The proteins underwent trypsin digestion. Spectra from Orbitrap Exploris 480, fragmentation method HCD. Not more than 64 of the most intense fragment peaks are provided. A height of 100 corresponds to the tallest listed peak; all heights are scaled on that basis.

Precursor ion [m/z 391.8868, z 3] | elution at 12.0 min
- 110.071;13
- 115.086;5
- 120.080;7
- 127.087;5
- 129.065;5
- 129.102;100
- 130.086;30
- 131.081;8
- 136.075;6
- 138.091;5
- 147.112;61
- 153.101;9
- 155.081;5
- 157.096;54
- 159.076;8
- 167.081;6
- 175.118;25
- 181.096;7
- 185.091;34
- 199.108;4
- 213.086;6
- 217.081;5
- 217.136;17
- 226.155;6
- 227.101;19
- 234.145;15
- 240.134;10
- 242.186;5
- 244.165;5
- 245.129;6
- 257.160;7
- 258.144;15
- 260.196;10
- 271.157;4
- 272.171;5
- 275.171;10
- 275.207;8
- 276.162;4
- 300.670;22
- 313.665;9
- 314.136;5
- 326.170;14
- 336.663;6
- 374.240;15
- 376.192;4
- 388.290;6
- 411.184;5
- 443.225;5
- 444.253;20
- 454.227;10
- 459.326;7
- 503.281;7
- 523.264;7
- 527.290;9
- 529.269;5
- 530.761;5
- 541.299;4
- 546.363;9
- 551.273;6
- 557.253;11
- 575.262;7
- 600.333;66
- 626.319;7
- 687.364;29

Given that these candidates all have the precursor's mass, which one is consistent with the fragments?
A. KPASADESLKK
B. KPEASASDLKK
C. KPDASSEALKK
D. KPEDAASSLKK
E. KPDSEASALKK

Result: E, KPDSEASALKK. In terms of matched b and y ions, the counts are 4 for A, 4 for B, 5 for C, 4 for D and 7 for E.

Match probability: 99%
Assigned peaks: 147.112 is y(1), 275.207 is y(2), 388.290 is y(3), 459.326 is y(4), 546.363 is y(5), 226.155 is b(2), 557.253 is b(5), 129.102 is y(1)-H2O, 130.086 is y(1)-NH3, 411.184 is b(4)-NH3